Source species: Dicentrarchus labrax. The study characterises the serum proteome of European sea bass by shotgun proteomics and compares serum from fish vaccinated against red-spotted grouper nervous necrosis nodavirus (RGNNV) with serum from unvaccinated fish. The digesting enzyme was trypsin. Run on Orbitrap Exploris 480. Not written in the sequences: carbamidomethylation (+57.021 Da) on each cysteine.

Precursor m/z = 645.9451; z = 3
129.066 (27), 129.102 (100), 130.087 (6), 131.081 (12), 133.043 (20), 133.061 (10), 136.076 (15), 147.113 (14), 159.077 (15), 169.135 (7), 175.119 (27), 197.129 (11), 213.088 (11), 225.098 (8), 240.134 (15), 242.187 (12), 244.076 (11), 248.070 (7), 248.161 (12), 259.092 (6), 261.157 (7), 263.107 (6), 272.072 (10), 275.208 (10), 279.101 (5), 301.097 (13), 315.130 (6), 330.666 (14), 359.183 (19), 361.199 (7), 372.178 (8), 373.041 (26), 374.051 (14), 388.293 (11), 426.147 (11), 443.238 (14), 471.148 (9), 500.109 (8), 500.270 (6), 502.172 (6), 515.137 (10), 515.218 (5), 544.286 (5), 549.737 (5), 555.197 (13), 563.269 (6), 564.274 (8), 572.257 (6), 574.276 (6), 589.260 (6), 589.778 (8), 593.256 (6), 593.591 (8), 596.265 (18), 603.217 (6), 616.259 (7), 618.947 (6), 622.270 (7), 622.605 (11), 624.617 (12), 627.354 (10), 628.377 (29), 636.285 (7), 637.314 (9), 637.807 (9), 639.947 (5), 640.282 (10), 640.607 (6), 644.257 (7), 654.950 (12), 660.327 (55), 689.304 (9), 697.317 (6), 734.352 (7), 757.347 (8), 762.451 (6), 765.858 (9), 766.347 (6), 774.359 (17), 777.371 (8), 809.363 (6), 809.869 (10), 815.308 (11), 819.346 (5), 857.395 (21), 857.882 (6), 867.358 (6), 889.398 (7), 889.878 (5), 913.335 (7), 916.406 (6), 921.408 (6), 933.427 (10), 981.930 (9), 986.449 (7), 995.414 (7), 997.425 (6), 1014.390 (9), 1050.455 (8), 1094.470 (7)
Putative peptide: ASCSHTNKEM[Oxidation]NPW[Oxidation]WR
How sure: medium
Other possibilities: ASCSHTNKEM[Oxidation]NPWW[Oxidation]R - very low
Protein's organism: Dicentrarchus labrax
Fragment annotation, taking the likeliest candidate: 660.327: y4; 175.119: y1; 133.043: immonium C(cam); 774.359: y5; 159.077: b2; 330.666: y4^2+; 301.097: b3-H2O; 131.081: a2; 624.617: p-CH4SO^3+; 622.605: y14^3+ isotope; 809.869: y12^2+ isotope; 640.282: p-NH3^3+; 765.858: y11^2+; 1050.455: y7; 593.591: y13^3+ isotope; 777.371: y12-CH4SO^2+; 757.347: y5-NH3; 589.778: y8^2+; 361.199: y2; 622.270: y14^3+; 986.449: y7-CH4SO; 644.257: b6; 697.317: y10^2+; 593.256: y13^3+; 563.269: y3; 921.408: y6; 997.425: b9-H2O; 809.363: y12^2+; 639.947: p-H2O^3+